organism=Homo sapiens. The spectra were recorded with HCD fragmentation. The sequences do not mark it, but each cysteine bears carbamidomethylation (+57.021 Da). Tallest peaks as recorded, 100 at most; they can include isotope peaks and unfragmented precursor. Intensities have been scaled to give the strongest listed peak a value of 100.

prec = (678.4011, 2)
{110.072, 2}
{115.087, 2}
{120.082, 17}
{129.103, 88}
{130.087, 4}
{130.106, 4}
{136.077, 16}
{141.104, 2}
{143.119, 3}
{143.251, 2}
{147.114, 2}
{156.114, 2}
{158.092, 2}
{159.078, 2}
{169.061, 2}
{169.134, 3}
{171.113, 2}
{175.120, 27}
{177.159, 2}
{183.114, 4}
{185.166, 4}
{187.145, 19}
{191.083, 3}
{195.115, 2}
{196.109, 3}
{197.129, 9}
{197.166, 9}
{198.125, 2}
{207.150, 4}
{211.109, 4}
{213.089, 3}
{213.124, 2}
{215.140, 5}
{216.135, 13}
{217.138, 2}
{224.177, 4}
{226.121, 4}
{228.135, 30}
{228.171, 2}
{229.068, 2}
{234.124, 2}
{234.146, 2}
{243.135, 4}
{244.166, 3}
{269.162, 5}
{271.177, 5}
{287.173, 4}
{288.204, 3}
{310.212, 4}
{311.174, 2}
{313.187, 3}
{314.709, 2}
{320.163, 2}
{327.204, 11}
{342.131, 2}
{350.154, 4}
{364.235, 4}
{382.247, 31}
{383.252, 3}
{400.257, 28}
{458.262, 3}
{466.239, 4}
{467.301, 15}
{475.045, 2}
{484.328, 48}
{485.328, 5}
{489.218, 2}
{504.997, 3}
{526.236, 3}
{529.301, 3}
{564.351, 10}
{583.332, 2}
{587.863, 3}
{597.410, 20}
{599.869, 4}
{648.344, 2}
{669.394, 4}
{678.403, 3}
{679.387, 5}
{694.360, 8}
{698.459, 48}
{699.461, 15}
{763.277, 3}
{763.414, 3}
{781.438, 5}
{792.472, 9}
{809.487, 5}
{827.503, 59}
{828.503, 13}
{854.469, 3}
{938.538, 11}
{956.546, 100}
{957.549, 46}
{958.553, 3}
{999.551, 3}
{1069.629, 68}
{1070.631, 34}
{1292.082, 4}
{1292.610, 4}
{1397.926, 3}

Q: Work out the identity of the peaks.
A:
- 956.546: y8
- 1069.629: y9
- 827.503: y7
- 484.328: y4
- 698.459: y6
- 957.549: y8 isotope
- 1070.631: y9 isotope
- 382.247: b4-H2O
- 400.257: b4
- 175.120: y1
- 597.410: y5
- 187.145: TL-CO internal
- 699.461: y6 isotope
- 467.301: y4-NH3
- 216.135: SK internal
- 828.503: y7 isotope
- 938.538: y8-H2O
- 197.129: PV internal
- 215.140: TL internal
- 485.328: y4 isotope
- 271.177: y2-NH3
- 809.487: y7-H2O
- 269.162: b3-H2O
- 310.212: LPV internal
- 243.135: LE internal
- 287.173: b3
- 669.394: prec-H2O 2+
- 288.204: y2
- 383.252: b4-H2O isotope
- 458.262: SKLE internal
- 529.301: b5
- 678.403: prec 2+
- 958.553: y8 2nd isotope
- 854.469: b8-H2O
- 169.134: PV-CO internal
- 198.125: SK-H2O internal
- 217.138: SK internal isotope
- 159.078: b2
- 158.092: y1-NH3

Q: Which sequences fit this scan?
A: ASKLEETLPVIR
Estimated confidence: secure
Close rivals: none close